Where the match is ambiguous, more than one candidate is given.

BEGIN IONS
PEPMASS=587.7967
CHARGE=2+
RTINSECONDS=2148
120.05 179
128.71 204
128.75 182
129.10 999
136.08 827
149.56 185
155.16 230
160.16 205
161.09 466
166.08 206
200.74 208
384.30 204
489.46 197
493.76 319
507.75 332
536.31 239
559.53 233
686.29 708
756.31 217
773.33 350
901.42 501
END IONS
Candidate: DGYNHVSKIAA (probable)
Molecular formula: C51H79N15O17 | Monoisotopic mass: 1173.5778 Da | Cleavages seen: 4 of 10 | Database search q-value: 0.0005 | From protein: GATOR complex protein NPRL2-like (LOC113504071, A0A7E5WMI3) | Position in protein: 270-280 | Precursor neutral mass: 1173.579 Da
Peak labels: 136.08 is imm Y, 686.29 is b(6), 901.42 is b(8), 161.09 is y(2), 773.33 is b(7), 507.75 is b(9)(2+)

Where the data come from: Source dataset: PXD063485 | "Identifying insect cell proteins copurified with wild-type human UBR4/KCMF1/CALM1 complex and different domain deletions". The sample was obtained from Trichoplusia ni. Proteolytic enzyme: Asp-N. The mass spectrometer used was Orbitrap Exploris 480, with HCD as the fragmentation method.